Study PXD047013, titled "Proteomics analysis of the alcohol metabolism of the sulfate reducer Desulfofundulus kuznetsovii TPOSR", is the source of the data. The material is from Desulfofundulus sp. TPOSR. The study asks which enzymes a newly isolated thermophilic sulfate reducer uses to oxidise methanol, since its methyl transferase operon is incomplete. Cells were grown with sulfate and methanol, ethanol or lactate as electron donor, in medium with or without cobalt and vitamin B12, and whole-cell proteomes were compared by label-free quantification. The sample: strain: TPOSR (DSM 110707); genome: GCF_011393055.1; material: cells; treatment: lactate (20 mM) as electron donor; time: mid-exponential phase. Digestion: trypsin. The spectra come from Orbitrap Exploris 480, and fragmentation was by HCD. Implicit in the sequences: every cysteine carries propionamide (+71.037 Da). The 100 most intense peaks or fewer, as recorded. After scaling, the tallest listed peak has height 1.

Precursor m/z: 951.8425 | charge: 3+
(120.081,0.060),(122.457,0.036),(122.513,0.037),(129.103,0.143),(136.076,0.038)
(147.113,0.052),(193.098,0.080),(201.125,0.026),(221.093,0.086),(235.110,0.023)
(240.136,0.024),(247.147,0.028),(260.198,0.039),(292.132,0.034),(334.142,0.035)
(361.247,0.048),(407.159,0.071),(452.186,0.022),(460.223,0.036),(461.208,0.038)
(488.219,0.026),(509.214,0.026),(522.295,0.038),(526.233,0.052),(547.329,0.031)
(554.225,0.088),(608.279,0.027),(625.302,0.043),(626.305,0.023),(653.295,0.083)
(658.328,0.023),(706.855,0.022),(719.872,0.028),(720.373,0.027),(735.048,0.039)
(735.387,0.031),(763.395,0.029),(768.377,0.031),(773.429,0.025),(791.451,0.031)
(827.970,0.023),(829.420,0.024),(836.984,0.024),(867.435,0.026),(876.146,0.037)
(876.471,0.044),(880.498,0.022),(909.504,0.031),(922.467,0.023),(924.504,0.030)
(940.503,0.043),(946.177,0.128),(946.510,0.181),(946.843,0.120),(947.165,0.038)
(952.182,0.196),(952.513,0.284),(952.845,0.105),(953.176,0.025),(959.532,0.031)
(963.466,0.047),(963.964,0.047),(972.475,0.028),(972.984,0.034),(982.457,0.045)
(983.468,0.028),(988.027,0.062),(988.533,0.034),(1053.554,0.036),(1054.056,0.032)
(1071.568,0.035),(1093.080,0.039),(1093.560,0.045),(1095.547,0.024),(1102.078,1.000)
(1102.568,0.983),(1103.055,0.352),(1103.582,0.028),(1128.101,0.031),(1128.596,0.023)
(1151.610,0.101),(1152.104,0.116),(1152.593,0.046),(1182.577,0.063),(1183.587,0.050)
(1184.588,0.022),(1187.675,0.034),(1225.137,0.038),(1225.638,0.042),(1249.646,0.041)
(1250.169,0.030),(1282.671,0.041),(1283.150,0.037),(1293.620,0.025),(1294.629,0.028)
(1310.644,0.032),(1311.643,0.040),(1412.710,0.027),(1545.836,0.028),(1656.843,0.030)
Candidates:
- EVKDKIFDLVVEKQSIDVMDDFLK, probability 0.99
PTMs: none; Formula: C129H209N29O41S; Monoisotopic mass: 2852.4881 Da; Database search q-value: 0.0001; Source protein: Uncharacterized protein (SAMN02745219_03056, A0A1M6L4V5); Location: 71-94; Order not shown by the fragments: E1-V10, V11-E12, V18-D20, D21-F22
Marked peaks:
147.113  y1
260.198  y2
522.295  y4
867.435  y7
982.457  y8
1095.547  y9
1182.577  y10
1310.644  y11
719.872  y12^2+
1187.675  b10
129.103  y1-18
1293.620  y11-17
1071.568  b9-17
827.970  b14-17^2+
201.125  a2
946.177  precursor-17^3+
120.081  imm. F
720.373  y12^2+ isotope
946.510  precursor-17^3+ isotope
946.843  precursor-17^3+ 2nd isotope
983.468  y8 isotope
1183.587  y10 isotope
1184.588  y10 2nd isotope
1294.629  y11-17 isotope
1311.643  y11 isotope
Further peaks fit a co-eluting peptide: GYADFVPMGASTIPLRGSEDIMWTIK/3 at m/z 952.48, with b2 221.093, b3 292.132, y3 361.247, b4 407.159, y4 547.329, b5 554.225, b6 653.295, y6 791.451